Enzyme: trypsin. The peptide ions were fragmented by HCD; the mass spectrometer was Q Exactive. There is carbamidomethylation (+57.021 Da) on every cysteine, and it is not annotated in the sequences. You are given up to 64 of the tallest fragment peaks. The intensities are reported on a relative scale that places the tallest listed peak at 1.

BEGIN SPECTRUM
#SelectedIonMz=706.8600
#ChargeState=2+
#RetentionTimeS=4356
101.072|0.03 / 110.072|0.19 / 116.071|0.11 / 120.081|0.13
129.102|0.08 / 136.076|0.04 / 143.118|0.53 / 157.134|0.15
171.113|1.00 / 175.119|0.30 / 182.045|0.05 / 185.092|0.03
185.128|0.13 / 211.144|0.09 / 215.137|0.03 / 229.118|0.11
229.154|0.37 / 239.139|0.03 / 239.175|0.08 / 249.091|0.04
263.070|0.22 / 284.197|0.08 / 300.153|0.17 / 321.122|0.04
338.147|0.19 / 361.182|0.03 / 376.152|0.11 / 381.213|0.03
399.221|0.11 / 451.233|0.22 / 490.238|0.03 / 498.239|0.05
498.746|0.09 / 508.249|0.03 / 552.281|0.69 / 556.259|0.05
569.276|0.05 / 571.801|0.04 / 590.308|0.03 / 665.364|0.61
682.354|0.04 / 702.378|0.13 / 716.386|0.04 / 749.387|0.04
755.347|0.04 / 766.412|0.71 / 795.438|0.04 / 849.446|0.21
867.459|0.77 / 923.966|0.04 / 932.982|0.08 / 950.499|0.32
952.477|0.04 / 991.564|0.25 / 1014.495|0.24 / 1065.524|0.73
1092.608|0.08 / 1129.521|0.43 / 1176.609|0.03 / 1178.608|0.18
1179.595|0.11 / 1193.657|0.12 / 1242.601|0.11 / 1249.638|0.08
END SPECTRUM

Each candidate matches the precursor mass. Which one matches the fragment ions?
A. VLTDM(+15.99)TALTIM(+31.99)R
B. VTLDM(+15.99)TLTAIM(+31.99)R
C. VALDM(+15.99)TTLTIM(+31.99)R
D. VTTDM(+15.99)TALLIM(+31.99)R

Answer: C
For the b and y ions, the match counts are 5 for A, 3 for B, 13 for C and 3 for D.

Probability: 0.90
Assigned peaks: {"171.113": "b(2)", "867.459": "y(7)", "1065.524": "y(9)-64", "766.412": "y(6)", "552.281": "y(4)", "665.364": "y(5)", "143.118": "a(2)", "1129.521": "y(9)", "950.499": "y(8)-64", "175.119": "y(1)", "1014.495": "y(8)", "263.070": "internal-DM(+15.99)", "451.233": "y(3)", "849.446": "y(7)-18", "338.147": "y(2)", "1178.608": "y(10)-64", "300.153": "internal-ALD", "157.134": "internal-AL-28", "185.128": "internal-AL", "1242.601": "y(10)", "229.118": "internal-LD", "399.221": "b(4)", "376.152": "internal-LDM(+15.99)", "498.746": "y(8)-18^2", "1249.638": "y(11)-64", "284.197": "b(3)", "556.259": "y(9)-18^2", "321.122": "y(2)-17", "249.091": "internal-M(+15.99)T", "749.387": "y(6)-17", "381.213": "b(4)-18", "215.137": "internal-TL"}